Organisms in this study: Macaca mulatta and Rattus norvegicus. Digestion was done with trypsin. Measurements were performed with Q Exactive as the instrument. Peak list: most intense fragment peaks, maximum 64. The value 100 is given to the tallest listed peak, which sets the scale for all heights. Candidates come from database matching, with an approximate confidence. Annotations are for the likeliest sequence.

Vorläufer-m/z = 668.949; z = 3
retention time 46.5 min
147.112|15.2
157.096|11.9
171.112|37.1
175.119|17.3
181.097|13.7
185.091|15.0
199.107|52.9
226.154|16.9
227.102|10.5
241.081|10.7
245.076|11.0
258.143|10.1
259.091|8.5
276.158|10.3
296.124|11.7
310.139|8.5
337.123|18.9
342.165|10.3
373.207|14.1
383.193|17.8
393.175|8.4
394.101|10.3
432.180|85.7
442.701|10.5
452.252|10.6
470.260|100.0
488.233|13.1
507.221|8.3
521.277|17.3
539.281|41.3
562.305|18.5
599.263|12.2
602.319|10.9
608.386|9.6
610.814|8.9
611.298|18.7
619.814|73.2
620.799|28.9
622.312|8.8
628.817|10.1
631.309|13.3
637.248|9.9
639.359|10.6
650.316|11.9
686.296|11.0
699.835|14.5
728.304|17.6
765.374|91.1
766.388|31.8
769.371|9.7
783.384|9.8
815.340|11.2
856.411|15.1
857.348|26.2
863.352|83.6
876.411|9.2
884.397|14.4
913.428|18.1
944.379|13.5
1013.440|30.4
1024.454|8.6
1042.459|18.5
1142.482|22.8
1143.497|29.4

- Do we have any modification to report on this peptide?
  Modified: yes (phosphorylation on S13).

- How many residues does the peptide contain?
  17 residues long.

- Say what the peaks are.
  147.112 y1; 157.096 internal PS-CO; 171.112 a2; 181.097 b2-H2O; 185.091 internal PS; 199.107 b2; 226.154 internal PK; 227.102 internal EP; 241.081 internal EE-H2O; 245.076 internal ED; 258.143 a3; 259.091 internal EE; 276.158 y2; 373.207 y3; 383.193 b4; 394.101 internal PES(+79.97); 432.180 y7²⁺; 442.701 b8²⁺; 452.252 y4-H2O; 470.260 y4; 507.221 b9²⁺; 539.281 y5-H3PO4; 599.263 internal PKEED; 622.312 b6-H2O; 728.304 internal PKEEDE; 765.374 y7-H3PO4; 769.371 b7; 863.352 y7; 884.397 b8; 1013.440 b9; 1142.482 b10

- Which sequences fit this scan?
  TPSPKEEDEEPES(+79.97)PPEK
Match confidence: 99%

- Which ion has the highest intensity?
  The m/z 470.260 peak is y4, meaning the last 4 residues (PPEK), charge 1+.

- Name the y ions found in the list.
  y1, y2, y3, y4 and y7.